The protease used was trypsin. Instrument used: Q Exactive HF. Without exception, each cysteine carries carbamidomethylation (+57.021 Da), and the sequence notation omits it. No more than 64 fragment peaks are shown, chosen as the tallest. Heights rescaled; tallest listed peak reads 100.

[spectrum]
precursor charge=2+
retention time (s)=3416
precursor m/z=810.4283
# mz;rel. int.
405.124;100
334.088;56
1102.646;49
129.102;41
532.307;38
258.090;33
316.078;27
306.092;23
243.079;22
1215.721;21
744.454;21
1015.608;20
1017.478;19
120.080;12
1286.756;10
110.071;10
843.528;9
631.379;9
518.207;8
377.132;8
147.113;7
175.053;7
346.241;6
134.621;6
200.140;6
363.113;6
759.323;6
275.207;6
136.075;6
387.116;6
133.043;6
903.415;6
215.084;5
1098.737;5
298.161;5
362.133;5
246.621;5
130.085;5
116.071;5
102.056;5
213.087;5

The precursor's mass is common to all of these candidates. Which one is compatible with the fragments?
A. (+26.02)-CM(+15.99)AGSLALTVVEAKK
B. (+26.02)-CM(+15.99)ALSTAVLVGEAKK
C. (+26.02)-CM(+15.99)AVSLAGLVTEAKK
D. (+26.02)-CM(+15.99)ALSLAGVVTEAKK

B, that is, (+26.02)-CM(+15.99)ALSTAVLVGEAKK.

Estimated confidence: fairly high
Ion assignments: 102.056 imm(E); 129.102 y(1)-H2O; 130.085 y(1)-NH3; 133.043 imm(C(cam)); 147.113 y(1); 200.140 internal AK; 275.207 y(2); 306.092 a(2); 316.078 b(2)-H2O; 334.088 b(2); 346.241 y(3); 377.132 a(3); 387.116 b(3)-H2O; 405.124 b(3); 518.207 b(4); 532.307 y(5); 631.379 y(6); 744.454 y(7); 759.323 b(7)-H2O; 843.528 y(8); 1015.608 y(10); 1102.646 y(11); 1215.721 y(12); 1286.756 y(13)